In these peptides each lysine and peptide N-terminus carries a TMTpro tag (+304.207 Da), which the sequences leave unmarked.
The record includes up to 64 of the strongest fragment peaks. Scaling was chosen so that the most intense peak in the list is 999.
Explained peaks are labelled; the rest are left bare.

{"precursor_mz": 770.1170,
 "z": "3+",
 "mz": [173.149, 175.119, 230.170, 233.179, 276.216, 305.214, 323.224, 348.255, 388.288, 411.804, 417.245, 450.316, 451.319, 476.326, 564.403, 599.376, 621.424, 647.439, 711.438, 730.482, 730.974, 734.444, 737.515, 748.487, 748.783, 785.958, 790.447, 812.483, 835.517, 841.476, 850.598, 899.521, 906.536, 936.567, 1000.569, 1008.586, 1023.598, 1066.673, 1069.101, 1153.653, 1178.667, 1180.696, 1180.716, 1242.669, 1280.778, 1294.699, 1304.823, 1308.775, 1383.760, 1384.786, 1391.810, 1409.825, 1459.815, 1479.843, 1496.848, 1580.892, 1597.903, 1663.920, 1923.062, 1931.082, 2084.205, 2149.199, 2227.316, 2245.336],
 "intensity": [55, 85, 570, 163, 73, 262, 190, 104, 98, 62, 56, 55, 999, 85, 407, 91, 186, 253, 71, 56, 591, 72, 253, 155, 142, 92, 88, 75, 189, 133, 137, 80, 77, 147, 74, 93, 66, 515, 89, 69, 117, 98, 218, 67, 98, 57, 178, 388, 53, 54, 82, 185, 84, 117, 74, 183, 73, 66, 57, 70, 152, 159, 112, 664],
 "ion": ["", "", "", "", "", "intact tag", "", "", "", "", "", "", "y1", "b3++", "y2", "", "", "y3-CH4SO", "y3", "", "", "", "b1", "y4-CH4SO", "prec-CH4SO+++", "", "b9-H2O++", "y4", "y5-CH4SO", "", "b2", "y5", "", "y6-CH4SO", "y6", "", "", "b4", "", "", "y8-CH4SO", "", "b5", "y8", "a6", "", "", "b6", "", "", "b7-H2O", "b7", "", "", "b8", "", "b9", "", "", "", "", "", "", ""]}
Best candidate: KLTDNQTSTM[+15.9949]IK
Posterior probability: 99%
Chemical formula: C81[13C]21H177N19[15N]6O31S | Error: +0.1 ppm | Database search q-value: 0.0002 | Precursor neutral mass: 2307.329 Da | Order not shown by the fragments: none

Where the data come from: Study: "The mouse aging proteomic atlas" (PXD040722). The sample was obtained from Mus musculus. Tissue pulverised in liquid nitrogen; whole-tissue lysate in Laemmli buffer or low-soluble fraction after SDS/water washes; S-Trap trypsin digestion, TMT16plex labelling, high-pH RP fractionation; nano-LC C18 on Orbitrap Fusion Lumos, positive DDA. Sample details: strain: C57BL/6J; genotype: wild type; mixed in run: ages 6, 15, 24 and 30 months. Digestion was done with trypsin. The mass spectrometer was Orbitrap Fusion Lumos.